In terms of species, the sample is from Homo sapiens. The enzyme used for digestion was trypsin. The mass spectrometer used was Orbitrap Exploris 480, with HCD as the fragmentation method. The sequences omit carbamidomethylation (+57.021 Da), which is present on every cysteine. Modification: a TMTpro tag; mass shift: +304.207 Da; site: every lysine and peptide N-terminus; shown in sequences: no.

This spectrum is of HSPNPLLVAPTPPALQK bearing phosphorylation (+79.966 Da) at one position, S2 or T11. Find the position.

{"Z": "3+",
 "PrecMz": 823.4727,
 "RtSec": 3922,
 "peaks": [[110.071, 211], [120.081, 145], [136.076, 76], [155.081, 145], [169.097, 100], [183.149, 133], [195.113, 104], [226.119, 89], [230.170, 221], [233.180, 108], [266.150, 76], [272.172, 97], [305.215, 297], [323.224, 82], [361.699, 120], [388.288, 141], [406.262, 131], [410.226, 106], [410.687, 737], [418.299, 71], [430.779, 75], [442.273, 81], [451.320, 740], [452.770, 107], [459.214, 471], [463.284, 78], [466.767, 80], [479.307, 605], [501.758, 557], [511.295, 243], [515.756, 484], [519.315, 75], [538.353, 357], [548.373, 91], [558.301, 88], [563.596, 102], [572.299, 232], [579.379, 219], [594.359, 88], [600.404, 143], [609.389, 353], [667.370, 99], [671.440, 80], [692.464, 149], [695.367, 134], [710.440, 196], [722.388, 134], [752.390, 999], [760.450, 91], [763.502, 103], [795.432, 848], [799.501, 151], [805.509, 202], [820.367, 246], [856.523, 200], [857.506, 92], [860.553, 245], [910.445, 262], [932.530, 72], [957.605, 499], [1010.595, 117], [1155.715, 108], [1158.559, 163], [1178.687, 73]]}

The evidence from b4^2 at 410.687, b5^2 at 459.214 and b6^2 at 515.756 fits S2 and not T11. The peptide is HS[+79.9663]PNPLLVAPTPPALQK, with the modification on S2.

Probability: 99%
Annotation: 110.071 = imm(H), 169.097 = int AP, 195.113 = int PP, 266.150 = int PPA, 305.215 = intact tag, 361.699 = b4-98^2, 410.226 = b5-98^2, 410.687 = b4^2, 430.779 = y5^2, 442.273 = b1, 451.320 = y1, 459.214 = b5^2, 466.767 = b6-98^2, 479.307 = y6^2, 511.295 = b2-98, 515.756 = b6^2, 572.299 = b7^2, 579.379 = y2, 692.464 = y3, 722.388 = b4-98, 763.502 = y4, 820.367 = b4, 860.553 = y5, 932.530 = b6-98, 957.605 = y6, 1155.715 = y8